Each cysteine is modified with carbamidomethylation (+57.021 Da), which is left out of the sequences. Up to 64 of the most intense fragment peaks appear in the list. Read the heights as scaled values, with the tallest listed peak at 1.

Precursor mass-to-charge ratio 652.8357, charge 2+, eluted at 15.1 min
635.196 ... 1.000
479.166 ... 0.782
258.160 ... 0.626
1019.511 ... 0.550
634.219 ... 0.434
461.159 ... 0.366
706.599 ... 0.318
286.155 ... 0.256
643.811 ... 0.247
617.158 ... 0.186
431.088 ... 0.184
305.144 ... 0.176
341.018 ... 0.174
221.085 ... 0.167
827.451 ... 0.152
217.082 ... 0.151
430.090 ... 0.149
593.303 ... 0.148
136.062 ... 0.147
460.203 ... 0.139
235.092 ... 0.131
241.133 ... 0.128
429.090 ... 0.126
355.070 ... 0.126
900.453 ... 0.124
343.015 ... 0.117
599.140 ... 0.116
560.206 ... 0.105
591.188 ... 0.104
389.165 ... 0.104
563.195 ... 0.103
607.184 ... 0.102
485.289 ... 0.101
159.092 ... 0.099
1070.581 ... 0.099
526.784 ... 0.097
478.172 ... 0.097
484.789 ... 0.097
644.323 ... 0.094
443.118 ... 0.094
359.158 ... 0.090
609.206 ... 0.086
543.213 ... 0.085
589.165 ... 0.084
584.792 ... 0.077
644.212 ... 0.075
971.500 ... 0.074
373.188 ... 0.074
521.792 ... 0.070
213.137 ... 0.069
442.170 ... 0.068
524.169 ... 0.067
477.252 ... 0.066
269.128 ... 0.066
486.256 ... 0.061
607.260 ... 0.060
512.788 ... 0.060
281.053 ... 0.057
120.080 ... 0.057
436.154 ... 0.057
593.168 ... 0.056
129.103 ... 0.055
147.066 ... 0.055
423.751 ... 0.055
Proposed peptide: WVSGRQIGSVDT
Certainty: very high, 99%
Also possible: none found
Calculated mass: 1303.6521 Da
Precursor mass error: +3.7 ppm
Protein's organism: Homo sapiens
Order not shown by the fragments: W1-V2, G4-I7, G8-S9
Marked peaks:
635.196 ... 1.000 ?
479.166 ... 0.782 ?
258.160 ... 0.626 a2
1019.511 ... 0.550 y10
634.219 ... 0.434 ?
461.159 ... 0.366 ?
706.599 ... 0.318 ?
286.155 ... 0.256 b2
643.811 ... 0.247 ?
617.158 ... 0.186 ?
431.088 ... 0.184 ?
305.144 ... 0.176 ?
341.018 ... 0.174 ?
221.085 ... 0.167 ?
827.451 ... 0.152 b7
217.082 ... 0.151 y2-H2O
430.090 ... 0.149 ?
593.303 ... 0.148 b11++
136.062 ... 0.147 ?
460.203 ... 0.139 y5-H2O
235.092 ... 0.131 y2
241.133 ... 0.128 ?
429.090 ... 0.126 ?
355.070 ... 0.126 ?
900.453 ... 0.124 ?
343.015 ... 0.117 ?
599.140 ... 0.116 ?
560.206 ... 0.105 ?
591.188 ... 0.104 ?
389.165 ... 0.104 ?
563.195 ... 0.103 ?
607.184 ... 0.102 ?
485.289 ... 0.101 ?
159.092 ... 0.099 Imm-W
1070.581 ... 0.099 b10
526.784 ... 0.097 b10-H2O++
478.172 ... 0.097 ?
484.789 ... 0.097 ?
644.323 ... 0.094 precursor-NH3++
443.118 ... 0.094 ?
359.158 ... 0.090 int GSVD
609.206 ... 0.086 ?
543.213 ... 0.085 ?
589.165 ... 0.084 ?
584.792 ... 0.077 b11-NH3++
644.212 ... 0.075 ?
971.500 ... 0.074 b9
373.188 ... 0.074 b3
521.792 ... 0.070 ?
213.137 ... 0.069 ?
442.170 ... 0.068 ?
524.169 ... 0.067 ?
477.252 ... 0.066 b9-H2O++
269.128 ... 0.066 ?
486.256 ... 0.061 b9++
607.260 ... 0.060 ?
512.788 ... 0.060 ?
281.053 ... 0.057 ?
120.080 ... 0.057 ?
436.154 ... 0.057 ?
593.168 ... 0.056 ?
129.103 ... 0.055 ?
147.066 ... 0.055 ?
423.751 ... 0.055 ?

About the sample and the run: Material from Homo sapiens was analysed. Sample details: strain: A375; material: melanoma cells; extract: MHC class I immunopeptides (mild acid elution); method: Orbitrap Astral, data dependent acquisition. There was no protease digestion in this experiment. Fragmentation method: HCD.